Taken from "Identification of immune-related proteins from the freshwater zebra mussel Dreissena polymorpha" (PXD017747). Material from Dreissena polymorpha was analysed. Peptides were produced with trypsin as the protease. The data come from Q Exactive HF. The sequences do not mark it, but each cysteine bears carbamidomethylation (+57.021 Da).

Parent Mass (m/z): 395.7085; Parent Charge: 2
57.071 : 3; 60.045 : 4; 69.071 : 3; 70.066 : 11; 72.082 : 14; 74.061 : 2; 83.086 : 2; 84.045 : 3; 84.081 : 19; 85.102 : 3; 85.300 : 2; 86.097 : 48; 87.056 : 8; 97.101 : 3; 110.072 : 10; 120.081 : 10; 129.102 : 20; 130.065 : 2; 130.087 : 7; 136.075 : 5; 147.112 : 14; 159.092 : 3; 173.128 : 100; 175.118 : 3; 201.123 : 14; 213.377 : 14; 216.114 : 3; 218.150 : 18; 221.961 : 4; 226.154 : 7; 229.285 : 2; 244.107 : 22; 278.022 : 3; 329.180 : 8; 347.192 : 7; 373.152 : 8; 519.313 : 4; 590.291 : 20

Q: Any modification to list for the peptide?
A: None.

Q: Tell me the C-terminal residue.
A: K = lysine.

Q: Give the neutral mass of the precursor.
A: 789.402 Da = 2 × (m/z − 1.00728).

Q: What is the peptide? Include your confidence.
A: SLGWEAK
Reliability: 85%

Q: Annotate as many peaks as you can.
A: [(147.11, "y1"), (218.15, "y2"), (347.19, "y3"), (590.29, "y5"), (201.12, "b2"), (129.10, "y1-H2O"), (130.09, "y1-NH3"), (329.18, "y3-H2O"), (60.05, "a1"), (173.13, "a2"), (216.11, "GW-CO internal"), (244.11, "GW internal"), (373.15, "GWE internal"), (84.05, "E-H2O immonium"), (84.08, "K-NH3 immonium"), (86.10, "L/I immonium"), (159.09, "W immonium")]

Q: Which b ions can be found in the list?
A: b2.